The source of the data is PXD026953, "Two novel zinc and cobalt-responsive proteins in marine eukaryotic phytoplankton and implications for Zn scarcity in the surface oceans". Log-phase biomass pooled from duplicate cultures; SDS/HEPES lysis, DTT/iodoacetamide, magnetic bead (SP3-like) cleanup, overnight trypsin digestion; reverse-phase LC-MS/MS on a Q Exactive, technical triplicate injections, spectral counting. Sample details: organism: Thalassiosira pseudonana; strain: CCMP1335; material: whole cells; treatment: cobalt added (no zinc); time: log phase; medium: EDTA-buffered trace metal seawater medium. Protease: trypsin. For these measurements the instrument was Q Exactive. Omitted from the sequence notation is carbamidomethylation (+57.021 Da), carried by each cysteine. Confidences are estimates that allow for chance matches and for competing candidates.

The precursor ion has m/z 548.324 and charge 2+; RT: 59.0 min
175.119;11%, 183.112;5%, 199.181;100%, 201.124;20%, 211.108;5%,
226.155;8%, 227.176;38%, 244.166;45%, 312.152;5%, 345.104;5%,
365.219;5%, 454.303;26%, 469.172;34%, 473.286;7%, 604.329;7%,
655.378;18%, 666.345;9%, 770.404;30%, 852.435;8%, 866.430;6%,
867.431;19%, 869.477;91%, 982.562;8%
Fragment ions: a2 at 199.181, y8 at 869.477, y2 at 244.166, b2 at 227.176, y7 at 770.404, y4 at 454.303, y6 at 655.378, y2-H2O at 226.155, y9 at 982.562
Possible peptides:
1. IIVDNSPLPK (confident, 99%)
Modified residues: none | Molecular formula: C50H86N12O15 | Backbone bonds with an ion: 6 of 9 | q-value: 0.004 | Termini: one end was not made by the enzyme